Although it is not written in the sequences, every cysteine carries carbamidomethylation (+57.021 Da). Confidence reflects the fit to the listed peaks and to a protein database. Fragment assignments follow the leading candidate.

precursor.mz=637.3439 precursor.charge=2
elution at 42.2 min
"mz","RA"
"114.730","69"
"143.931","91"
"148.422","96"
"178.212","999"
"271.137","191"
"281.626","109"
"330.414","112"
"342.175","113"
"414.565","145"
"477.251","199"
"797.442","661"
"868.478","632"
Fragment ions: y6 (797.442) | y7 +A (868.478) | b3 +YK[+114.0429]A (477.251)
Call: YK[+114.0429]APFHQLR - 0.90
Elemental formula: C59H88N18O14
Calculated mass: 1272.6727 Da
Mass error: +0.4 ppm
Bonds covered: 2 of 8
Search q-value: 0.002
Order not shown by the fragments: Y1-K2, P4-R9

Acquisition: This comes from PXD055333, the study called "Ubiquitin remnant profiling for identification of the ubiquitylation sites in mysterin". organism=Homo sapiens. Protease for the digest: trypsin. For these measurements the instrument was Orbitrap Fusion Lumos and fragmentation was done by HCD.